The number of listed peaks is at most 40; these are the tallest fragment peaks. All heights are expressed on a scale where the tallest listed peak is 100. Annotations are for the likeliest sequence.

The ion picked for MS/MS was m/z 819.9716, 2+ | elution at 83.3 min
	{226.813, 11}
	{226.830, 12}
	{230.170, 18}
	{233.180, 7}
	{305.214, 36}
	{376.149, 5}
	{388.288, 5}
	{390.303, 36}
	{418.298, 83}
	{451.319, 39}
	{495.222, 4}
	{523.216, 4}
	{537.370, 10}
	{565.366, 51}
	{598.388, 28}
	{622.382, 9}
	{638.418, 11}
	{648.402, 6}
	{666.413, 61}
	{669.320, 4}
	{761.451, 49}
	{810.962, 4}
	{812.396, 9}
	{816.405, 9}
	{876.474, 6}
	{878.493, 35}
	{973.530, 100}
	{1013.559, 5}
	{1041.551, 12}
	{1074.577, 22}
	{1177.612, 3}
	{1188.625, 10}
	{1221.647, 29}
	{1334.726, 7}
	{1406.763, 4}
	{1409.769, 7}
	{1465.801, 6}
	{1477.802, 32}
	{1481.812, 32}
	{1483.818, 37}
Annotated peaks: 305.21 [tag ion]; 376.15 [internal PDY]; 390.30 [a1]; 418.30 [b1]; 451.32 [y1]; 523.22 [internal PDYF]; 537.37 [a2]; 565.37 [b2]; 598.39 [y2]; 638.42 [a3]; 648.40 [b3-18]; 666.41 [b3]; 761.45 [y3]; 810.96 [precursor-18(2+)]; 876.47 [y4]; 878.49 [b5]; 973.53 [y5]; 1013.56 [a6]; 1041.55 [b6]; 1074.58 [y6]; 1188.63 [b7]; 1221.65 [y7]
Candidate sequences:
- (+304.21)-IFTPDYFK(+304.21): 0.99
Mods: a TMTpro tag on the N-terminus and a TMTpro tag on K8 | Formula: C68[13C]14H121N11[15N]4O19 | Share of listed intensity explained: 75% | Order not fixed by the main ion series: none

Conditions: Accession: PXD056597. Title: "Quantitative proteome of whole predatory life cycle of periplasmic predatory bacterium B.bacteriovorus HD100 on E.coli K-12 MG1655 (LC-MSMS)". Organism(s): Bdellovibrio bacteriovorus HD100. Peptides were generated by digestion with trypsin. MS/MS acquired on Orbitrap Fusion Lumos.